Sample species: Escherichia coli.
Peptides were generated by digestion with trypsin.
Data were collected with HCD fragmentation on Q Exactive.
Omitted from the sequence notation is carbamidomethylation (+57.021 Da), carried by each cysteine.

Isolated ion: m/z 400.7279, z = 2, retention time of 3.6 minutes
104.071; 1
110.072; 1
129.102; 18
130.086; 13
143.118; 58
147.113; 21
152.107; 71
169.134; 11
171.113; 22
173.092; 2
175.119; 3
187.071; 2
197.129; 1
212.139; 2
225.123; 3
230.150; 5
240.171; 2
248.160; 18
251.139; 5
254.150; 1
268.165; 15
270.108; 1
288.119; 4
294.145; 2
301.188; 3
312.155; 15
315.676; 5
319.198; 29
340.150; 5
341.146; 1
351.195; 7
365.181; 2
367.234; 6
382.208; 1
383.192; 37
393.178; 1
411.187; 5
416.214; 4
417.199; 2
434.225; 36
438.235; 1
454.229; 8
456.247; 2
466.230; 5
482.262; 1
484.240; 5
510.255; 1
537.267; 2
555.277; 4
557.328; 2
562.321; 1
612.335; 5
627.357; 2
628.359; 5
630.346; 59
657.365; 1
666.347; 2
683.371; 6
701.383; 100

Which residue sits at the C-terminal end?
Lysine, symbol K.

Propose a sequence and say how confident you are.
VAK[+68.0262]DATK
Probability: 0.99

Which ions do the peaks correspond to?
y1-H2O (129.102); y1-NH3 (130.086); a2 (143.118); y1 (147.113); b2 (171.113); int. AT (173.092); int. DA (187.071); y2-H2O (230.150); int. AK[+68.0262]-CO (240.171); y2 (248.160); int. AK[+68.0262] (268.165); int. DAT-H2O (270.108); int. DAT (288.119); y3-H2O (301.188); int. K[+68.0262]D (312.155); y5++ (315.676); y3 (319.198); y6++ (351.195); b3 (367.234); int. AK[+68.0262]D (383.192); y4-H2O (416.214); y4-NH3 (417.199); y4 (434.225); int. AK[+68.0262]DA (454.229); b4 (482.262); int. K[+68.0262]DAT (484.240); y5-H2O (612.335); y5 (630.346); y6-H2O (683.371); y6 (701.383)

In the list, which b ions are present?
b2, b3 and b4.

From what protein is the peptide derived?
Large ribosomal subunit protein uL23 (rplW, P0ADZ2), residues 34 to 40.

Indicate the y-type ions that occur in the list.
y1, y2, y3, y4, y5 and y6.